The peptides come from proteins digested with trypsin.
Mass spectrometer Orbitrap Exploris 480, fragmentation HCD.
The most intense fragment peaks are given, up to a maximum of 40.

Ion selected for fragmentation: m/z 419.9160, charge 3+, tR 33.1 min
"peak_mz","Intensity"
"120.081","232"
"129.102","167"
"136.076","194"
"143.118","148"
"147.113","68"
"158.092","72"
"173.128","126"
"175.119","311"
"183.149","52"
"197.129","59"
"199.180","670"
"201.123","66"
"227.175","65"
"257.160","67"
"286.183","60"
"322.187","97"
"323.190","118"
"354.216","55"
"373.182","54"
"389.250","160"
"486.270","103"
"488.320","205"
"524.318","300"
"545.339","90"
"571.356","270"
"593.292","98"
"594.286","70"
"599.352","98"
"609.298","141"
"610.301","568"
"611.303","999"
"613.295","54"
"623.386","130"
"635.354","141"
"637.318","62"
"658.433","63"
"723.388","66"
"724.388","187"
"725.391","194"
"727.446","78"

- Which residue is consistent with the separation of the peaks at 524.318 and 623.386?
  The observed gap, 99.068, agrees with the residue mass of valine (V), 99.068.

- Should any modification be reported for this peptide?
  Yes, as follows: oxidation on M8.

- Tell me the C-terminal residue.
  R = arginine.

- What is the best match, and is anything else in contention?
  1) KGAPIGVM[Oxidation]VTLR [almost certain]

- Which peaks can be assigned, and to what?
  175.119 y1; 524.318 b6; 571.356 y5-CH4SO; 120.081 b3-H2O 2+; 488.320 y4; 389.250 y3; 635.354 y5; 623.386 b7; 727.446 y7-CH4SO; 158.092 y1-NH3; 257.160 b3; 354.216 b4

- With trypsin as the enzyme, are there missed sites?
  1, C-terminal to K1.